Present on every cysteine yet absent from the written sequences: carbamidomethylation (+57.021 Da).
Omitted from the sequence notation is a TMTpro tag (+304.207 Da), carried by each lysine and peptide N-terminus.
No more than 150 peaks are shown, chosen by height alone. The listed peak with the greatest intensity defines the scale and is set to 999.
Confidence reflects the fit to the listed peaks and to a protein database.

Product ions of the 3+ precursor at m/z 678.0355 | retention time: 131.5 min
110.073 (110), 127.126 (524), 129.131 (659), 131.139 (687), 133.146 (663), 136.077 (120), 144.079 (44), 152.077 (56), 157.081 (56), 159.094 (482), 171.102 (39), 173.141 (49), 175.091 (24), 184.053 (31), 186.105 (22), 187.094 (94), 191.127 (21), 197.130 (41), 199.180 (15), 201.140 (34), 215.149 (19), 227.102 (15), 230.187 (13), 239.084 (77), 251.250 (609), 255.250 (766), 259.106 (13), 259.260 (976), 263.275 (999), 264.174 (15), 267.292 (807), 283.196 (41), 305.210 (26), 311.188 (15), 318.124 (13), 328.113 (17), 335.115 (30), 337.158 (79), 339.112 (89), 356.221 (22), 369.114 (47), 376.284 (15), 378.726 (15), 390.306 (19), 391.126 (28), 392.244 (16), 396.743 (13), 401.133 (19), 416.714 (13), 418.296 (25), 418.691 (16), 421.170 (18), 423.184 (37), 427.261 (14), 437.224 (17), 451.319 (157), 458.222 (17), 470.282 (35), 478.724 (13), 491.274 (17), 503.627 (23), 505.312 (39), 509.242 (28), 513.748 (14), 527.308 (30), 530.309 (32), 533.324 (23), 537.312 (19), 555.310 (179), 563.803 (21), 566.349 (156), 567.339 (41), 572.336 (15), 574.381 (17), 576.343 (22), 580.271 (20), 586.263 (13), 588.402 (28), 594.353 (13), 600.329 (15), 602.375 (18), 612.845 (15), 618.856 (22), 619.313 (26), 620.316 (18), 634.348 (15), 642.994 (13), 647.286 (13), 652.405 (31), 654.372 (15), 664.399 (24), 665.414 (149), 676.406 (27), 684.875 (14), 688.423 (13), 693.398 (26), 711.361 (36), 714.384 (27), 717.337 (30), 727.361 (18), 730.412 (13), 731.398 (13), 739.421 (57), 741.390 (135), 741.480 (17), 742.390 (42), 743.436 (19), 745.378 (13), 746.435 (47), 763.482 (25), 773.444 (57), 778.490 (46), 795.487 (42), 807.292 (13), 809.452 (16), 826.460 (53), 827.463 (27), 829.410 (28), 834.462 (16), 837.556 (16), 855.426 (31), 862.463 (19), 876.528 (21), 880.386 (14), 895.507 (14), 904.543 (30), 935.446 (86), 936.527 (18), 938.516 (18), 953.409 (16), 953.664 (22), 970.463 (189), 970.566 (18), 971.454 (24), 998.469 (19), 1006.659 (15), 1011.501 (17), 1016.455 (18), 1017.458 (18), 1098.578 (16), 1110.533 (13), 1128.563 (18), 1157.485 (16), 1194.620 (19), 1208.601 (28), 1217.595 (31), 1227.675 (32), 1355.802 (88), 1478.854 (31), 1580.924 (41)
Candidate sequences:
  YSWNDVGQLVDK (confidence 0.99)
Mods: only the fixed ones | Formula: C80[13C]14H144N18[15N]4O27 | Calculated mass: 2031.0922 Da | Mass error: -3.7 ppm | Bond coverage: 8 of 11 | Organism: Cricetulus griseus | Measured neutral mass: 2031.085 Da
Labelled peaks: 131.139 reporter ion, 133.146 reporter ion, 129.131 reporter ion, 127.126 reporter ion, 159.094 imm(W), 970.463 b5, 555.310 b2, 451.319 y1, 566.349 y2, 665.414 y3, 741.390 b3, 136.077 imm(Y), 778.490 y4, 742.390 b3 isotope, 855.426 b4, 527.308 a2

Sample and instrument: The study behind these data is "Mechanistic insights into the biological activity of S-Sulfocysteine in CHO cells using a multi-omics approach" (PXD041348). This sample is of Cricetulus griseus origin. Recorded for this sample: run type: fraction series; strain: CHO-K1 GS; material: cells; extract: tryptic peptides, high pH reversed-phase fraction; fraction: fraction 3. The proteins were cleaved with trypsin. Data acquired on timsTOF Pro.